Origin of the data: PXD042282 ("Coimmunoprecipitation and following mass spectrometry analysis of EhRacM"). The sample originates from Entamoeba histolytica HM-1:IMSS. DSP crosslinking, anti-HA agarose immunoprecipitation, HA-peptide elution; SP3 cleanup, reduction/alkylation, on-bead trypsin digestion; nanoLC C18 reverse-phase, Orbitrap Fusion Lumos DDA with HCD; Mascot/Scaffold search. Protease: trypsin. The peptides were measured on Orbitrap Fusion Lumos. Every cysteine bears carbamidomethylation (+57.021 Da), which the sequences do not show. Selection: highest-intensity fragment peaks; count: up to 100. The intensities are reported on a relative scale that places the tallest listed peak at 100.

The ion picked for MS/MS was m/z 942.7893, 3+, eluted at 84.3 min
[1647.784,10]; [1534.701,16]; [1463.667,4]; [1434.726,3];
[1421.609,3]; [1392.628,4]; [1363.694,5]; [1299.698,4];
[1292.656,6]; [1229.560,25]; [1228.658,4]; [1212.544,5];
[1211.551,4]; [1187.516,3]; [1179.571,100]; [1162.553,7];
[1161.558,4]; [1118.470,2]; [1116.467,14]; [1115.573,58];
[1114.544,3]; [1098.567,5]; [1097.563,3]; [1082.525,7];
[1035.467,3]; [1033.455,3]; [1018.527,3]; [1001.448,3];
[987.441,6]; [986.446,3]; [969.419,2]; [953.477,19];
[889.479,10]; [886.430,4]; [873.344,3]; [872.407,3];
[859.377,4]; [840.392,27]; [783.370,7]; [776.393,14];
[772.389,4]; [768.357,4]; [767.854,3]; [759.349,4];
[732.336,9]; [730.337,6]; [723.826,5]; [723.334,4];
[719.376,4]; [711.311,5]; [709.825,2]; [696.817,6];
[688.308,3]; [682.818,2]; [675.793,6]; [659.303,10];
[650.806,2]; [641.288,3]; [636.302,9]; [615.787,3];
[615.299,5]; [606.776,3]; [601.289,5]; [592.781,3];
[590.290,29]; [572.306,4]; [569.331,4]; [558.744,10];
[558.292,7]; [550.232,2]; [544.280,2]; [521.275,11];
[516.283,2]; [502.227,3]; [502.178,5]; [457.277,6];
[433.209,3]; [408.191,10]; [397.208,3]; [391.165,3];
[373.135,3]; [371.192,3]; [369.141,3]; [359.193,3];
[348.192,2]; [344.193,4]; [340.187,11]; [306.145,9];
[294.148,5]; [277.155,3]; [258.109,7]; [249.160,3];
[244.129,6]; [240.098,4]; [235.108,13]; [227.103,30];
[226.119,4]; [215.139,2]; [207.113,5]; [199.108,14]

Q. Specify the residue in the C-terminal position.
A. It is lysine (K).

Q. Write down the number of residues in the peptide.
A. 25 residues in total.

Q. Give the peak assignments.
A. y2 +M(+15.99)K 294.148, y3 +N 408.191, y4 +L 521.275, y5 +D 636.302, y6 +F 783.370, y7 +G 840.392, y8 +L 953.477, y9 +E 1082.525, y10 +P 1179.571, y10^2 590.290, y11 +L 1292.656, y12 +A 1363.694, y13 +A 1434.726, b2 +DK 244.129, b5 +SGN 502.227, b7 +LD 730.337, b8 +E 859.377, b9 +Q 987.441, b10^2 +E 558.744, b11 +I 1229.560, b12 +Y 1392.628, b12^2 696.817, b13 +A 1463.667, b13^2 732.336, b14 +A 1534.701, b14^2 767.854, b15 +L 1647.784, y3-CH4SO 344.193, y3-NH3 391.165, y4-CH4SO 457.277, y5-CH4SO 572.306, y6-CH4SO 719.376, y7-CH4SO 776.393, y8-CH4SO 889.479, y9-CH4SO 1018.527, y10-CH4SO 1115.573, y10-H2O 1161.558, y10-NH3 1162.553, y10-CH4SO^2 558.292, y11-CH4SO 1228.658, y12-CH4SO 1299.698, b2-H2O 226.119, b2-NH3 227.103, b9-H2O 969.419, b10-NH3^2 550.232, b11-H2O 1211.551, b11-NH3 1212.544, b11-NH3^2 606.776, b12-NH3^2 688.308, b13-H2O^2 723.334, b13-NH3^2 723.826, b14-NH3^2 759.349, int. YA-CO 207.113, int. YA 235.108, int. EQ-H2O 240.098, int. IY-CO 249.160, int. EQ 258.109, int. IY 277.155, int. YAA 306.145, int. LPE 340.187, int. IYA 348.192, int. QEI 371.192, int. DEQ 373.135, int. PELG 397.208, int. LGFD 433.209, int. DEQE 502.178, int. PELGF 544.280, int. PELGFD 659.303, b14^2 M+1 768.357

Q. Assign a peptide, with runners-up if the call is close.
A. DKSGNLDEQEIYAALPELGFDLNM(+15.99)K (prob. 99%)

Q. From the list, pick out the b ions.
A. b2, b5, b7, b8, b9, b10, b11, b12, b13, b14 and b15.